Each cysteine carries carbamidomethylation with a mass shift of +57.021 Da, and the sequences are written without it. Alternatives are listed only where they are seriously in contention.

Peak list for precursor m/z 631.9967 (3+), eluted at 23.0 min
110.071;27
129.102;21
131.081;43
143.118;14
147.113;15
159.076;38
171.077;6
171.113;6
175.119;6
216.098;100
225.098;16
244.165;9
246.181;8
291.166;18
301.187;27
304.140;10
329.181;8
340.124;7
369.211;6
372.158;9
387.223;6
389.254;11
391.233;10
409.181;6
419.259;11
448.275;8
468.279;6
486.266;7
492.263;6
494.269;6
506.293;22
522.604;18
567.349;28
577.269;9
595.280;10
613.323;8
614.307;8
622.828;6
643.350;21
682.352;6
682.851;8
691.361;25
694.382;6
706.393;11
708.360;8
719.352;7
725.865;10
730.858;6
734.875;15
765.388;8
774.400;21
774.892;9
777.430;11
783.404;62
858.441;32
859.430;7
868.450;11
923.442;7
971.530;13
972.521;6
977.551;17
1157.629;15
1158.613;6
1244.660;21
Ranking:
#1 SAGLPSHSSVISQHSKGSK (confidence 0.99)
PTMs: none
Theoretical neutral mass: 1892.9704 Da
Explained intensity: 71%
Bonds covered: 14 of 18
Measured neutral mass: 1892.968 Da
Residues the ladder does not order: S1-A2, S9-V10, S12-Q13, G17-S18
Fragment matches:
  216.098 b3
  783.404 y15^2
  131.081 a2
  159.076 b2
  858.441 y8
  110.071 immonium H
  301.187 a4
  691.361 y13^2
  506.293 y5
  129.102 y1-H2O
  1244.660 y12
  774.400 y15-H2O^2
  643.350 y6
  291.166 y3
  225.098 int SH
  1157.629 y11
  734.875 y14^2
  147.113 y1
  143.118 int GL-CO
  971.530 y9
  419.259 y4
  868.450 y17^2
  595.280 int PSHSSV
  725.865 y14-H2O^2
  774.892 y15-NH3^2
  329.181 b4
  682.851 y13-NH3^2
  486.266 y9^2
  719.352 b8-H2O
  387.223 int SSVI
  409.181 int PSHS
  682.352 y13-H2O^2
  171.113 int GL
  622.828 y12^2

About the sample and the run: The sample was taken from Homo sapiens. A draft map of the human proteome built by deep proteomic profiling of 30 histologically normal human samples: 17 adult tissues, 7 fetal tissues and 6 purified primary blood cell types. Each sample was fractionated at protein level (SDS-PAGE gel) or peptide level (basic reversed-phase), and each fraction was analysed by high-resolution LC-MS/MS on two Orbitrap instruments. Enzyme used for proteolysis: trypsin. The fragmentation method was HCD.